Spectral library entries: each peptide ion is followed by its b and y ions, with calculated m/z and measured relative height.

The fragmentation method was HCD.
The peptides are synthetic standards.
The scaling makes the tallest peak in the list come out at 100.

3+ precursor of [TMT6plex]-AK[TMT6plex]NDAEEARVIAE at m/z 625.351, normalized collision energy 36
148.06 7 y1
219.10 7 y2
301.21 6 b1
329.74 5 b2^2
386.76 6 b3^2
444.27 100 b4^2
458.74 6 y8^2
479.79 9 b5^2
544.31 22 b6^2
587.35 4 y5
608.83 33 b7^2
644.35 10 b8^2
658.39 25 y6
787.43 13 y7
828.48 2 b11^2
916.47 4 y8
987.51 32 y9
1102.54 3 y10
1216.58 4 y11

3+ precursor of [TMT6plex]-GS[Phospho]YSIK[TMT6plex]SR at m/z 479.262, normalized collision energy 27
175.12 11 y1
262.15 3 y2
287.19 2 b1
310.21 21 y3^2
366.75 22 y4^2
410.27 17 y5^2
454.19 16 b2
491.80 100 y6^2
587.82 12 b6^2
631.33 6 b7^2
704.29 2 b4

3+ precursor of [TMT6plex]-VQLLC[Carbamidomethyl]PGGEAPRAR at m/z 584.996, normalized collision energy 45
175.12 18 y1
246.16 5 y2
250.16 3 y4^2
285.68 7 y5^2
329.24 34 b1
378.71 1 y7^2
455.75 8 y9^2
457.30 100 b2
499.31 4 y4
535.76 2 y10^2
570.38 59 b3
683.47 17 b4
756.41 3 y7
813.43 5 y8
843.50 3 b5
910.49 9 y9
1070.52 2 y10
1183.60 1 y11

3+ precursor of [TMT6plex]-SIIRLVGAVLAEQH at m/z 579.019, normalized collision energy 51
156.08 100 y1
317.20 12 b1
350.24 12 b4^2
406.78 2 b5^2
430.29 22 b2
456.32 3 b6^2
484.83 12 b7^2
520.34 37 b8^2
543.37 11 b3
569.88 25 b9^2
626.42 10 b10^2
661.94 1 b11^2
699.47 2 b4
968.65 2 b7
1039.68 9 b8
1138.75 5 b9

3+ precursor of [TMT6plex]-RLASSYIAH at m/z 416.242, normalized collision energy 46
156.08 100 y1
193.64 7 b1^2
227.11 11 y2
250.18 1 b2^2
285.70 4 b3^2
329.22 6 b4^2
372.73 11 b5^2
386.27 11 b1
454.26 2 b6^2
499.36 2 b2
570.39 3 b3
657.42 6 b4
744.46 10 b5
907.52 2 b6

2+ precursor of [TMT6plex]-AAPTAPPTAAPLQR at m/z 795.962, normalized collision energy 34
175.12 14 y1
301.21 64 b1
303.18 2 y2
372.24 100 b2
427.25 2 y8^2
469.30 3 b3
475.77 17 y9^2
513.31 10 y4
570.34 16 b4
584.35 4 y5
610.34 2 y12^2
641.38 40 b5
655.39 3 y6
738.43 2 b6
756.44 1 y7
853.49 7 y8
936.54 1 b8
950.54 35 y9
1007.57 3 b9
1021.58 5 y10
1078.61 5 b10
1122.63 3 y11
1175.66 1 b11
1219.68 30 y12
1290.72 7 y13

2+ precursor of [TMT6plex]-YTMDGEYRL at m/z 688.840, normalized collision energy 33
132.10 2 y1
288.20 3 y2
393.23 26 b1
451.27 85 y3
494.28 12 b2
623.29 31 b8^2
625.32 7 b3
637.33 100 y5
740.35 97 b4
752.36 5 y6
797.37 14 b5
883.40 7 y7
926.41 78 b6
984.45 19 y8
1089.48 12 b7

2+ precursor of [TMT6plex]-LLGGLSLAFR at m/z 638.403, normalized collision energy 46
175.12 100 y1
322.19 14 y2
343.25 77 b1
393.22 14 y3
456.34 31 b2
506.31 10 y4
513.36 23 b3
570.38 79 b4
593.34 9 y5
683.47 58 b5
706.42 3 y6
763.45 6 y7
770.50 71 b6
820.47 26 y8
883.58 10 b7
933.55 26 y9
954.62 4 b8

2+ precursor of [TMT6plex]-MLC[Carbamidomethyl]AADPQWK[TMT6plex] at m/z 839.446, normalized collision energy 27
361.21 14 b1
376.28 12 y1
474.29 11 b2
562.36 10 y2
634.33 7 b3
690.41 2 y3
705.36 7 b4
776.40 7 b5
787.47 100 y4
891.43 90 b6
902.49 6 y5
973.53 5 y6
1044.57 5 y7
1116.54 6 b8
1204.60 7 y8
1302.62 3 b9
1317.68 6 y9

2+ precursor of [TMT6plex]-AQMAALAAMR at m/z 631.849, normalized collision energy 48
175.12 98 y1
301.21 54 b1
306.16 13 y2
316.68 3 y6^2
377.20 10 y3
429.27 73 b2
448.23 13 y4
560.31 67 b3
561.32 19 y5
631.34 81 b4
632.35 28 y6
702.38 100 b5
703.39 32 y7
815.46 22 b6
834.43 6 y8
886.50 7 b7
957.54 1 b8
962.49 5 y9
1088.58 1 b9

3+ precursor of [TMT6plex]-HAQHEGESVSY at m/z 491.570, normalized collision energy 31
182.08 100 y1
269.11 59 y2
352.20 20 b4^2
416.72 52 b5^2
438.27 7 b2
445.23 41 b6^2
509.75 88 b7^2
553.26 95 b8^2
566.32 34 b3
602.80 9 b9^2
646.32 18 b10^2
703.38 23 b4
832.43 9 b5